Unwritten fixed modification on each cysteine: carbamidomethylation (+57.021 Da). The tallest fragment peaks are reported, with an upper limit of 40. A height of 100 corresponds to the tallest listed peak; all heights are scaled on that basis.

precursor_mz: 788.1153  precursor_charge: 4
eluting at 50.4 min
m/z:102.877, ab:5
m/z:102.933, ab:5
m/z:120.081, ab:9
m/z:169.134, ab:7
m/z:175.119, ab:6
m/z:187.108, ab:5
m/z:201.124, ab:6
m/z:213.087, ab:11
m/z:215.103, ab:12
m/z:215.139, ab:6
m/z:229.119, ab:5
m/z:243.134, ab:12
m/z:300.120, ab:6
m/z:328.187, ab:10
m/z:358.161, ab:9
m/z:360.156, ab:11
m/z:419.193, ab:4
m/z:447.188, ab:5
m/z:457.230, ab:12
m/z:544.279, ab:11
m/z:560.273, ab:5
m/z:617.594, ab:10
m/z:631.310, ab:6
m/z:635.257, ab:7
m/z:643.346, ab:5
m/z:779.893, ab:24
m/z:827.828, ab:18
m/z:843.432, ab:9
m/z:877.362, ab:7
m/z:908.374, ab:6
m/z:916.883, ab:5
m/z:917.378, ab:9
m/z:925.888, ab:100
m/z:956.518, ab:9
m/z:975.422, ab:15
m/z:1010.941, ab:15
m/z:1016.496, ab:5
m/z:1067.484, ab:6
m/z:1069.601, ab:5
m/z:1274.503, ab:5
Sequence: VDLEISPDFLAVPVGGHENS(fo)HCICGNER [0.40]
Annotated peaks:
m/z:102.877, ab:5, ion:n/a
m/z:102.933, ab:5, ion:n/a
m/z:120.081, ab:9, ion:imm(F)
m/z:169.134, ab:7, ion:n/a
m/z:175.119, ab:6, ion:y1
m/z:187.108, ab:5, ion:a2
m/z:201.124, ab:6, ion:int(IS)
m/z:213.087, ab:11, ion:int(PD)
m/z:215.103, ab:12, ion:b2
m/z:215.139, ab:6, ion:int(LE-CO)
m/z:229.119, ab:5, ion:int(DL)
m/z:243.134, ab:12, ion:int(LE)
m/z:300.120, ab:6, ion:int(SPD)
m/z:328.187, ab:10, ion:b3
m/z:358.161, ab:9, ion:int(DLE)
m/z:360.156, ab:11, ion:int(PDF)
m/z:419.193, ab:4, ion:n/a
m/z:447.188, ab:5, ion:int(SPDF)
m/z:457.230, ab:12, ion:b4
m/z:544.279, ab:11, ion:int(PDFLA)
m/z:560.273, ab:5, ion:n/a
m/z:617.594, ab:10, ion:y16^3+
m/z:631.310, ab:6, ion:n/a
m/z:635.257, ab:7, ion:y5
m/z:643.346, ab:5, ion:int(PDFLAV)
m/z:779.893, ab:24, ion:n/a
m/z:827.828, ab:18, ion:y14^2+
m/z:843.432, ab:9, ion:n/a
m/z:877.362, ab:7, ion:y15^2+
m/z:908.374, ab:6, ion:y7
m/z:916.883, ab:5, ion:y16-H2O^2+
m/z:917.378, ab:9, ion:y16-NH3^2+
m/z:925.888, ab:100, ion:y16^2+
m/z:956.518, ab:9, ion:n/a
m/z:975.422, ab:15, ion:y17^2+
m/z:1010.941, ab:15, ion:y18^2+
m/z:1016.496, ab:5, ion:b9
m/z:1067.484, ab:6, ion:y19^2+
m/z:1069.601, ab:5, ion:n/a
m/z:1274.503, ab:5, ion:y10

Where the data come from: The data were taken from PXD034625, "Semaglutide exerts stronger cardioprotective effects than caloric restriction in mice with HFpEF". The biological material was derived from Mus musculus. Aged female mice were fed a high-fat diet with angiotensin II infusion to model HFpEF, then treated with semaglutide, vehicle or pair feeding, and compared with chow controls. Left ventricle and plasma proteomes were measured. Proteins were subjected to digestion with trypsin. Ions fragmented via HCD.